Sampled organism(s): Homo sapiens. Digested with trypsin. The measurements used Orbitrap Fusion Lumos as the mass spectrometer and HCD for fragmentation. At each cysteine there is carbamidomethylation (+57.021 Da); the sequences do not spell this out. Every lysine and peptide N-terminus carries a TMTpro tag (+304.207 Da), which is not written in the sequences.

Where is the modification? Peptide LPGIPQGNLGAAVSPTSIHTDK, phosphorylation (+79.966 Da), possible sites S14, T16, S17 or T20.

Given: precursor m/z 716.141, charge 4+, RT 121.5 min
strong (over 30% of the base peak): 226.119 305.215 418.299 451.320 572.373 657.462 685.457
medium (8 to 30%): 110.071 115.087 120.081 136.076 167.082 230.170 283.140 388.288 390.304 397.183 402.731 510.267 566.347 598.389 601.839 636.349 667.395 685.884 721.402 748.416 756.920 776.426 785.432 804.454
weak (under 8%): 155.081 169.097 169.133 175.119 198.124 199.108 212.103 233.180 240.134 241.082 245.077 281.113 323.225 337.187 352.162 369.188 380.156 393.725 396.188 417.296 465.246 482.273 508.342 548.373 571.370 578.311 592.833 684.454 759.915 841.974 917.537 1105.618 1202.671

Agreement with y(8)++ at 601.839, y(7) at 1105.618 and y(8) at 1202.671 is found for S14 but not for T16. y(8)++ at 601.839, y(7) at 1105.618 and y(8) at 1202.671: consistent with S14, not with S17. A fit to y(8)++ at 601.839, y(3) at 667.395 and y(4) at 804.454 is obtained with S14 and not with T20. The modification is assigned to S14: LPGIPQGNLGAAVS(ph)PTSIHTDK.

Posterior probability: 99%
Peak assignments: 110.071 (immonium H) | 155.081 (PG internal) | 198.124 (PQ-CO internal) | 199.108 (PT internal) | 226.119 (PQ internal) | 283.140 (PQG internal) | 305.215 (intact tag) | 390.304 (a(1)) | 393.725 (y(4)-H2O++) | 397.183 (PQGN internal) | 402.731 (y(4)++) | 418.299 (b(1)) | 451.320 (y(1)) | 510.267 (PQGNL internal) | 566.347 (y(2)) | 572.373 (b(3)) | 592.833 (y(8)-H2O++) | 601.839 (y(8)++) | 636.349 (y(9)-H3PO4++) | 657.462 (a(4)) | 667.395 (y(3)) | 685.457 (b(4)) | 685.884 (y(10)-H3PO4++) | 721.402 (y(11)-H3PO4++) | 756.920 (y(12)-H3PO4++) | 785.432 (y(13)-H3PO4++) | 804.454 (y(4)) | 841.974 (y(14)-H3PO4++) | 917.537 (y(5)) | 1105.618 (y(7)) | 1202.671 (y(8))